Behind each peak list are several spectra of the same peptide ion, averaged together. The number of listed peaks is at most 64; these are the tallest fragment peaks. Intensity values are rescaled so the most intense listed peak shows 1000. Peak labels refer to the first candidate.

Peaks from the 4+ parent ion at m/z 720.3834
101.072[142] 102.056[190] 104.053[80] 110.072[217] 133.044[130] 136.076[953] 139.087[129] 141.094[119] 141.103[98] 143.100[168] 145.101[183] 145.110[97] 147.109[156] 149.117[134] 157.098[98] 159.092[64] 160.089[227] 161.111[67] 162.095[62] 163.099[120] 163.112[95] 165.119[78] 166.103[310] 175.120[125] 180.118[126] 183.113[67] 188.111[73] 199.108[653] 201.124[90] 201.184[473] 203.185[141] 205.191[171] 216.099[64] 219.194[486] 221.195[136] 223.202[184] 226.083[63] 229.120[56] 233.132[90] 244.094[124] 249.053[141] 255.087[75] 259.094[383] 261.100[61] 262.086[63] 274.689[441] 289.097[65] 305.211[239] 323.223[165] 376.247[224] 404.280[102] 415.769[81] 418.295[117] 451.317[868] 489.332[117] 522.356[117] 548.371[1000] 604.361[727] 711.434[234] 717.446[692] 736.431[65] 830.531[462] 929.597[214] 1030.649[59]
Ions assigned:
451.317,y1 +K[+304.2054]
548.371,y2 +P
274.689,y2 2+
711.434,y3 +Y
376.247,b1 +[+304.2054]-A
489.332,b2 +L
604.361,b3 +D
717.446,b4 +I
830.531,b5 +I
929.597,b6 +V
1030.649,b7 +T
183.113,int. VT-H2O
201.124,int. VT
216.099,int. TN
226.083,int. NE-H2O
229.120,int. LD
244.094,int. NE
261.100,int. C[+57.0215]Q-CO
262.086,int. TC[+57.0215]
289.097,int. C[+57.0215]Q
101.072,immonium Q
102.056,immonium E
133.044,immonium C(cam)
136.076,immonium Y
305.211,intact tag
Suggested sequence: [+304.2054]-ALDIIVTC[+57.0215]QGGDYTNEIYPK[+304.2054] (near certain, 99%)
Modifications: an iTRAQ 8-plex tag on the N-terminus, carbamidomethylation on C8 and an iTRAQ 8-plex tag on K20 | Formula: C114[13C]14H204N30[15N]2O40S | Cleavages seen: 10 of 19 | Protein: Aspartate-semialdehyde dehydrogenase (asd, P0A9Q9) | Species: Escherichia coli | Order not shown by the fragments: C8-I17

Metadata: Derived from Escherichia coli. Fragmentation by HCD.